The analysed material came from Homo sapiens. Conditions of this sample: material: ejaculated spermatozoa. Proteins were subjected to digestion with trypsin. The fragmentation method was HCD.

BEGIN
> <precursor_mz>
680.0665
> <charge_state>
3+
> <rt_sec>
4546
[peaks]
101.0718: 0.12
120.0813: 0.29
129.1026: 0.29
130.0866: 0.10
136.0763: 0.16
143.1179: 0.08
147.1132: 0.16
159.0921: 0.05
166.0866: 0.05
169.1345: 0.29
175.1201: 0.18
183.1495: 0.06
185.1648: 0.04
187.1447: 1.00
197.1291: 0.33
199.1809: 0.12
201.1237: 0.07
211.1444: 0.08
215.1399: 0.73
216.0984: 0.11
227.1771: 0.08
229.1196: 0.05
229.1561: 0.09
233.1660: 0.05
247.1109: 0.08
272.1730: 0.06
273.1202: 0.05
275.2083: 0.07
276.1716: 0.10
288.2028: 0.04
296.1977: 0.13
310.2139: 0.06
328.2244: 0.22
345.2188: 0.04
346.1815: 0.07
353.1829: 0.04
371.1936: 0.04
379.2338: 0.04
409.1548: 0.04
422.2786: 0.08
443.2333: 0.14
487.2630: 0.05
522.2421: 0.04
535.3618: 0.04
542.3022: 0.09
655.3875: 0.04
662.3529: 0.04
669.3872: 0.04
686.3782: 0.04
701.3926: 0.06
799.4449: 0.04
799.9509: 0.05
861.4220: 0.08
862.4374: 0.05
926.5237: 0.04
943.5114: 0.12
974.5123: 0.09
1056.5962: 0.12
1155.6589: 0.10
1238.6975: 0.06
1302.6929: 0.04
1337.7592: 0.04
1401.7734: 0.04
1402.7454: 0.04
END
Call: TLLLPVVM[Oxidation]VITC[Carbamidomethyl]FIFKK, confident
Mods: oxidation on M8 and carbamidomethylation on C12
Monoisotopic mass: 2037.1770 Da
Error: +0.3 ppm
Share of listed intensity explained: 71%
Order taken from the database: T1-L2, P5-V6, T11-F13
Peak annotations: y1 at 147.11, y2 at 275.21, y3 at 422.28, y4 at 535.36, y7 at 943.51, y8 at 1056.60, y9 at 1155.66, y10 at 1302.69, y11 at 1401.77, y11++ at 701.39, y13++ at 799.44, b2 at 215.14, b3 at 328.22, y1-H2O at 129.10, y1-NH3 at 130.09, y10-CH4SO at 1238.70, y11-CH4SO++ at 669.39, b2-H2O at 197.13, b3-H2O at 310.21, a2 at 187.14, internal LP-CO at 183.15, internal LL-CO at 199.18, internal LP at 211.14, internal LL at 227.18, internal VM[Oxidation] at 247.11, internal FK at 276.17, internal PVV at 296.20, internal VVM[Oxidation] at 346.18, internal TC[Carbamidomethyl]F at 409.15, internal PVVM[Oxidation] at 443.23, internal ITC[Carbamidomethyl]F at 522.24, internal PVVM[Oxidation]V at 542.30, internal PVVM[Oxidation]VI at 655.39, immonium F at 120.08, y13++ isotope at 799.95